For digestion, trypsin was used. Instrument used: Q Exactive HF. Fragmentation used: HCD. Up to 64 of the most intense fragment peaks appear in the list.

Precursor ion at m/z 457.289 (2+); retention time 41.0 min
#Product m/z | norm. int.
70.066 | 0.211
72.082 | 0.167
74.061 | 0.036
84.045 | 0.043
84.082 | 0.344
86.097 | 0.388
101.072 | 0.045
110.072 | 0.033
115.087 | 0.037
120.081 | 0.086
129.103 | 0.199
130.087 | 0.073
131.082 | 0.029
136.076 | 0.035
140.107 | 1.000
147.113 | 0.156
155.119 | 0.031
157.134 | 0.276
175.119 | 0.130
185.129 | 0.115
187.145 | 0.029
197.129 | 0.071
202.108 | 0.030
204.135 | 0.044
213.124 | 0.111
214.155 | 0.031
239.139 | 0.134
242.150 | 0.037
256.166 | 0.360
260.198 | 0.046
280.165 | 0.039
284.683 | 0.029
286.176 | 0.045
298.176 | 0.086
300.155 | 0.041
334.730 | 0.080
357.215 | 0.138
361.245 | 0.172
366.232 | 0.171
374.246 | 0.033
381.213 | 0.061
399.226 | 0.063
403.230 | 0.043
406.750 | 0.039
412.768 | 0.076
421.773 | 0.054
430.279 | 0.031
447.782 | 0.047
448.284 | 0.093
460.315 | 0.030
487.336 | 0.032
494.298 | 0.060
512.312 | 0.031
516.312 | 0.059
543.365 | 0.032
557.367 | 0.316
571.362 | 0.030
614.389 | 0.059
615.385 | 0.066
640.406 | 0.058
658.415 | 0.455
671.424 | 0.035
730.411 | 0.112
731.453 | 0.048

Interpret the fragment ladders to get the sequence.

For the precursor at m/z 457.289 in charge state 2+, the neutral mass is 912.563 Da.

For the y series, read from the C-terminus and start from water plus a proton (19.018):
y1 147.113: +128.095 = K
y2 260.198: +113.085 = L/I
y3 361.245: +101.047 = T
y4 460.315: +99.070 = V
y5 557.367: +97.052 = P
y6 658.415: +101.048 = T
The gap from the last y ion to the whole peptide (MH+) is 255.16, which corresponds to possibly R + V

b series, N-terminal end first, starting from the mass of a proton (1.007):
b2 256.166: +255.159 = possibly R + V
b3 357.215: +101.049 = T

These singly charged ions give only part of the sequence: [255.159 Da]TPVTLK. L = Leu or Ile.

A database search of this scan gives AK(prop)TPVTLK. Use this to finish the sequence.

Gap 255.159 -> AK(prop) (255.158)
The peptide's calculated mass is 912.564 Da.

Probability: 0.90
Annotated peaks: 70.066 Imm-P; 72.082 Imm-V; 74.061 Imm-T; 84.082 Imm-K-NH3; 86.097 Imm-L/I; 129.103 y1-H2O; 130.087 y1-NH3; 147.113 y1; 197.129 internal PV; 239.139 b2-NH3; 256.166 b2; 260.198 y2; 280.165 internal TPV-H2O; 286.176 internal K(prop)T; 298.176 internal TPV; 357.215 b3; 361.245 y3; 399.226 internal TPVT; 412.768 y7-H2O++; 421.773 y7++; 448.284 p-H2O++; 460.315 y4; 557.367 y5; 640.406 y6-H2O; 658.415 y6